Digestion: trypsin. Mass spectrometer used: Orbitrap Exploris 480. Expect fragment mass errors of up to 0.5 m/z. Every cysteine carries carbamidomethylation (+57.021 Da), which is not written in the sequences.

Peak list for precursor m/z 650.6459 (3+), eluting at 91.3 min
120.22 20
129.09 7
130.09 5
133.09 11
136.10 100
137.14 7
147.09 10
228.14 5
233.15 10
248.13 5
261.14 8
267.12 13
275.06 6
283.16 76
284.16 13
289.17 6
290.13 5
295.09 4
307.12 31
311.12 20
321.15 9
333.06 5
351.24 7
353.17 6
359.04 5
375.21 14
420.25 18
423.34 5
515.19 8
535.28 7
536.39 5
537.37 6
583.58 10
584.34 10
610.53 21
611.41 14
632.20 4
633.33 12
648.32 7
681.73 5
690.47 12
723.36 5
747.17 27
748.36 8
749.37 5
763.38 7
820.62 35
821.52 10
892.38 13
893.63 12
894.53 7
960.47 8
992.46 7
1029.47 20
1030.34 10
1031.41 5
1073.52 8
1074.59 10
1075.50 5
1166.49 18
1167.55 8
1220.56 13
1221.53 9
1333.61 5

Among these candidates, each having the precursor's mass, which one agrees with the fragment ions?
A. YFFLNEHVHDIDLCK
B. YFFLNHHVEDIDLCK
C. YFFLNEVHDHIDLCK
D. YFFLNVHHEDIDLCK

Answer: D
Count of matched b and y ions: 12 for A, 13 for B, 12 for C and 17 for D.

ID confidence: 0.99
Fragment annotation:
| m/z | ion |
|---|---|
| 120.22 | immonium F |
| 129.09 | y1-H2O |
| 136.10 | immonium Y |
| 147.09 | y1 |
| 283.16 | a2 |
| 289.17 | y2-H2O |
| 307.12 | y2 |
| 311.12 | b2 |
| 420.25 | y3 |
| 515.19 | y8^2+ |
| 535.28 | y4 |
| 583.58 | y9^2+ |
| 633.33 | y10^2+ |
| 648.32 | y5 |
| 690.47 | y11^2+ |
| 747.17 | y12^2+ |
| 763.38 | y6 |
| 820.62 | y13^2+ |
| 892.38 | y7 |
| 893.63 | b14-H2O^2+ or y14^2+ |
| 1029.47 | y8 |
| 1030.34 | y8 iso1 |
| 1166.49 | y9 |
| 1167.55 | y9 iso1 |